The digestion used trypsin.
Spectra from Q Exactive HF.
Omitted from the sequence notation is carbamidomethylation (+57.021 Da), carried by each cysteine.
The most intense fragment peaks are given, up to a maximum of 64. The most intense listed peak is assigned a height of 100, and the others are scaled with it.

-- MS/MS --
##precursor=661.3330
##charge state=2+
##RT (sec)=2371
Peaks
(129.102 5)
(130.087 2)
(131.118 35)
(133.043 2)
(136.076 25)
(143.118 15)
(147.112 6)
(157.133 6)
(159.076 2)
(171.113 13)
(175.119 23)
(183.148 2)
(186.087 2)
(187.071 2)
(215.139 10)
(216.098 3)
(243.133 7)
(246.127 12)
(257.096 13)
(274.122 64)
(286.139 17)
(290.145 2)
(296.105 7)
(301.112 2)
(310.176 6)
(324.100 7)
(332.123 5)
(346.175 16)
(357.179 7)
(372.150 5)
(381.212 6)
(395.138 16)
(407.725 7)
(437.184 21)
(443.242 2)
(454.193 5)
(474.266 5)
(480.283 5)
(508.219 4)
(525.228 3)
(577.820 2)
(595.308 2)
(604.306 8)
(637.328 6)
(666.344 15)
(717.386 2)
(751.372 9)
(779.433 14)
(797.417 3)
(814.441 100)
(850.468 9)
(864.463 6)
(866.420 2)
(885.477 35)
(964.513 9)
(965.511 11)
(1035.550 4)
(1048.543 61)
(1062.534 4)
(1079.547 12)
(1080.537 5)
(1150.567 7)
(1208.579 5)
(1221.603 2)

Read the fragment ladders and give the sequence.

Precursor record: m/z 661.3330 | charge 2+ | neutral mass 1320.651 Da.

In the y series, reading runs from the C-terminus and begins at water plus a proton (19.018):
y1 175.119: +156.101 = R
y2 290.145: +115.026 = D
y ion 604.306: +314.161 = tentatively K + W, order unknown
y ion 717.386: +113.080 = L/I
y ion 814.441: +97.055 = P
y ion 885.477: +71.036 = A
y ion 1048.543: +163.066 = Y
y ion 1208.579: +160.036 = C(+57.02)
From the final y ion to the full peptide (MH+): 113.08 = L/I

Here is the b series, read from the N-terminus and starting from a proton (1.007):
b2 274.122: +273.115 = tentatively C(+57.02) + L/I, or S + W, order unknown
b3 437.184: +163.062 = Y
b4 508.219: +71.035 = A

That gives LCYAPL{314.161}DR; these steps do not settle the rest. L is written for L/I.

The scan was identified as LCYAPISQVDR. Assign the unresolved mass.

314.161: SQV, 314.159 by calculation
The peptide's calculated mass is 1320.650 Da.

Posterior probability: 99%
Labelled peaks:
y7+ 814.441
b2+ 274.122
y9+ 1048.543
y8+ 885.477
immonium Y 136.076
y1+ 175.119
b3+ 437.184
int(CYA) 395.138
a2+ 246.127
y5+ 604.306
y7++ 407.725
int(CY) 324.100
int(CY-CO) 296.105
y10+ 1208.579
b4+ 508.219
int(SQ) 216.098
y7-NH3+ 797.417
y6+ 717.386
immonium C(cam) 133.043
y8++ 443.242
y2+ 290.145